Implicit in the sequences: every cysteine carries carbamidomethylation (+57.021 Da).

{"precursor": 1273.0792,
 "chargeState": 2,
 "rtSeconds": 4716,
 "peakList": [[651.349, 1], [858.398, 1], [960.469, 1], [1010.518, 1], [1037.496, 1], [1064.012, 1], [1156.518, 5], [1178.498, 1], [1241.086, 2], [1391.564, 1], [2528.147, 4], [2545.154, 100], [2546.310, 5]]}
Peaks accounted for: y6 at 651.35; y10 at 1156.52; precursor-CH4SO(2+) at 1241.09; precursor at 2545.15
Possible peptides:
1. LGDNADMAM(ox)IELVDFNELYNGGK	0.30
2. LGDNADM(ox)AMIELVDFNELYNGGK	0.30
Neutral mass: 2544.144 Da

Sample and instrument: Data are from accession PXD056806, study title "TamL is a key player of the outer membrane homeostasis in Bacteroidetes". The origin of the sample is Flavobacterium johnsoniae. Sample conditions: medium: CYE medium. Digestion of the proteins employed trypsin. Spectrometer: timsTOF Pro.